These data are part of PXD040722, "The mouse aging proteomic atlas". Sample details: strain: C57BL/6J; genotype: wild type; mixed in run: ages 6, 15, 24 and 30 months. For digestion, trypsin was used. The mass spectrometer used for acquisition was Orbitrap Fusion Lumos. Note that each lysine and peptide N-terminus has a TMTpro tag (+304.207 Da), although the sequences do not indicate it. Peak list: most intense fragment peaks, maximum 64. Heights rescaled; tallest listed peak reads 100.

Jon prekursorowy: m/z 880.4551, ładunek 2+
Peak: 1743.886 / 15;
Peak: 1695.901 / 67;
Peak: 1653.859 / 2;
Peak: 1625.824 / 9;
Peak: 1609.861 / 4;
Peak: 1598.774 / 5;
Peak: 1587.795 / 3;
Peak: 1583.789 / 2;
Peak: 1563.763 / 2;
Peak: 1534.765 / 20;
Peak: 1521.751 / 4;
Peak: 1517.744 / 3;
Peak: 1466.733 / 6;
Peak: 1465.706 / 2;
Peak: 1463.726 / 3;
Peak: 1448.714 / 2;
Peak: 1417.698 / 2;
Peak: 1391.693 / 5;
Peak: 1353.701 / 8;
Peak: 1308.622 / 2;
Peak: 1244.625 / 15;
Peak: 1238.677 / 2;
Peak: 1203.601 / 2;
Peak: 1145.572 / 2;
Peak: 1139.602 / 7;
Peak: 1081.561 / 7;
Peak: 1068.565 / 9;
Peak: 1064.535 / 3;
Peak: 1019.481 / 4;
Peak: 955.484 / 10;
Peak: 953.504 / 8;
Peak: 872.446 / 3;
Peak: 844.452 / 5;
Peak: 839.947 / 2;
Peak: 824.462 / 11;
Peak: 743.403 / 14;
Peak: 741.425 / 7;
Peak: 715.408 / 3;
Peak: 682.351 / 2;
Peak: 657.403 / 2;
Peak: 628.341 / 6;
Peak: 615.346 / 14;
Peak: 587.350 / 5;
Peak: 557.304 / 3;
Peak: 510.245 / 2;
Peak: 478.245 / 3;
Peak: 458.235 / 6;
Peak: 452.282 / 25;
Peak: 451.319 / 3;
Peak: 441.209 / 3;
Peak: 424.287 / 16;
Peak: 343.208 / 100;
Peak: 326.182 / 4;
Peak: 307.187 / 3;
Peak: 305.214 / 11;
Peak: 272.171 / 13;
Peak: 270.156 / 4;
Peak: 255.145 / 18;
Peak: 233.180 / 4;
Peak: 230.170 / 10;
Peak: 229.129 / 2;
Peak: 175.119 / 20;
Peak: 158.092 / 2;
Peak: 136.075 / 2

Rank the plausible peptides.
FYQEM[+15.9949]LAVDAPR
Est. probability: 99%

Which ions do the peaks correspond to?
imm(Y) = 136.075, y1-NH3 = 158.092, y1 = 175.119, y2-NH3 = 255.145, y2 = 272.171, tag ion = 305.214, y3-NH3 = 326.182, y3 = 343.208, a1 = 424.287, y4-NH3 = 441.209, b1 = 452.282, y4 = 458.235, y5 = 557.304, a2 = 587.350, b2 = 615.346, y6 = 628.341, a3 = 715.408, y7 = 741.425, b3 = 743.403, y8-CH4SO = 824.462, a4 = 844.452, b4 = 872.446, y9-CH4SO = 953.504, b5-CH4SO = 955.484, b5 = 1019.481, b6-CH4SO = 1068.565, y10-CH4SO = 1081.561, b7-CH4SO = 1139.602, b7 = 1203.601, b8-CH4SO = 1238.677, y11-CH4SO = 1244.625, y11 = 1308.622, b9-CH4SO = 1353.701, b9 = 1417.698

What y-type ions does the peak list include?
y1, y2, y3, y4, y5, y6, y7 and y11.